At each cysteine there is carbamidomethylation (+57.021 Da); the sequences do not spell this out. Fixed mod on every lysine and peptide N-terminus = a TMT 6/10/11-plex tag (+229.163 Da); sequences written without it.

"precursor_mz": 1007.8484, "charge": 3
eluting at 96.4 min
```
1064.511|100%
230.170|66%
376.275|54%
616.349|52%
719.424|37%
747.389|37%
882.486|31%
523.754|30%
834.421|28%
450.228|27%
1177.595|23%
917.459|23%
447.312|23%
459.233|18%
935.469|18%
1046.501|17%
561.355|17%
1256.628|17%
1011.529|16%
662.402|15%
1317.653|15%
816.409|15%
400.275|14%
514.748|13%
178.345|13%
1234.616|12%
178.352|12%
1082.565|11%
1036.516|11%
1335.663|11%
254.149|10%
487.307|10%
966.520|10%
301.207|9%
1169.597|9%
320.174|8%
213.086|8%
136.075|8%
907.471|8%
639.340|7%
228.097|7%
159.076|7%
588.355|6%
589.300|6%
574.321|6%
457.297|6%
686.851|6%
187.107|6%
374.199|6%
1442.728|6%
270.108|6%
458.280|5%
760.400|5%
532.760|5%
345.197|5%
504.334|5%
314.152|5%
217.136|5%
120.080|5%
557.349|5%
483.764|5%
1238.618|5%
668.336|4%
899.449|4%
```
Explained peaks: [(136.075, "imm Y"), (159.076, "internal GT"), (187.107, "internal VS"), (230.170, "intact tag"), (301.207, "b1"), (376.275, "y1"), (400.275, "b2"), (447.312, "y2"), (487.307, "b3"), (561.355, "y3"), (588.355, "a4"), (616.349, "b4"), (662.402, "y4"), (719.424, "y5"), (747.389, "b5"), (816.409, "b6-H2O"), (834.421, "b6"), (882.486, "y6"), (907.471, "a7"), (917.459, "b7-H2O"), (935.469, "b7"), (1011.529, "y7"), (1036.516, "a8"), (1046.501, "b8-H2O"), (1064.511, "b8"), (1082.565, "y8"), (1169.597, "y9"), (1177.595, "b9"), (1234.616, "b10"), (1238.618, "y10-H2O"), (1256.628, "y10"), (1317.653, "b11-H2O"), (1335.663, "b11"), (1442.728, "y12")]
Top hit: AVSEMSTEIGTMISVSSAEYGTNAK - 0.90
PTMs: only the fixed ones
Elemental formula: C122[13C]8H215N29[15N]2O46S2
Calculated mass: 3020.5088 Da
Error: +4.8 ppm
Intensity explained: 74%
Backbone bonds with an ion: 22 of 24
Organism: Homo sapiens
Observed mass: 3020.523 Da

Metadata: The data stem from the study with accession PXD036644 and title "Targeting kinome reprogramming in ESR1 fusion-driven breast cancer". Species in the dataset: Homo sapiens and Mus musculus. Recorded for this sample: material: patient-derived xenograft tumor; clinical group: ER-positive breast cancer; fraction: 04. The digestion used trypsin. MS2 spectra: HCD, acquired on LTQ Orbitrap.